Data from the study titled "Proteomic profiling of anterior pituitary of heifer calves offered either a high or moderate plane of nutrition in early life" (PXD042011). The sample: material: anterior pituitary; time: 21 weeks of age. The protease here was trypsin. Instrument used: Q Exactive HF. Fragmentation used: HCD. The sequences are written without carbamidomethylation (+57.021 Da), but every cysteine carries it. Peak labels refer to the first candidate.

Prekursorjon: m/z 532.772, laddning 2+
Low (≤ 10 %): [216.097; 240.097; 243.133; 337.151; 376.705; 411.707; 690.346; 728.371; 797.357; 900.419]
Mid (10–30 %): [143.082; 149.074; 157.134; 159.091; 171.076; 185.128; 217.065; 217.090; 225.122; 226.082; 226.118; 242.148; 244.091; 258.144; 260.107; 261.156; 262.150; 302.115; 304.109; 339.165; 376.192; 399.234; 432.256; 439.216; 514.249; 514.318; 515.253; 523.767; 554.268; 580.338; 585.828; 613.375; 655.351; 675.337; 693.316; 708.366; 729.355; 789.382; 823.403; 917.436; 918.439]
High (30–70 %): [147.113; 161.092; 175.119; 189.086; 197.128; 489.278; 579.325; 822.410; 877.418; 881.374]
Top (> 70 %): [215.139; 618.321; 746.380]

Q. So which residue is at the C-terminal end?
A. Lysine, written K.

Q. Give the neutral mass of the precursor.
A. A neutral mass of 1063.529 Da follows from (m/z − 1.00728) × 2.

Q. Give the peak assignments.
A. y1 +K (147.113) | y3 +RE (432.256) | y4 +F (579.325) | y5 +E (708.366) | y6 +N (822.410) | y6(2+) (411.707) | b2 +EL (243.133) | b6 (789.382) | y2-H2O (258.144) | b2-H2O (225.122) | b3-H2O (339.165) | b7-H2O (900.419) | a2 (215.139) | prec-H2O(2+) (523.767)

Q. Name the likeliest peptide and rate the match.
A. ELNEFREK - 0.99
Probably mixed in: STMQELNSR (2+, m/z 533.25): y1 (175.119) | b2 (189.086) | y2 (262.150) | y3 (376.192) | y4 (489.278) | y5 (618.321) | y6 (746.380) | y7 (877.418)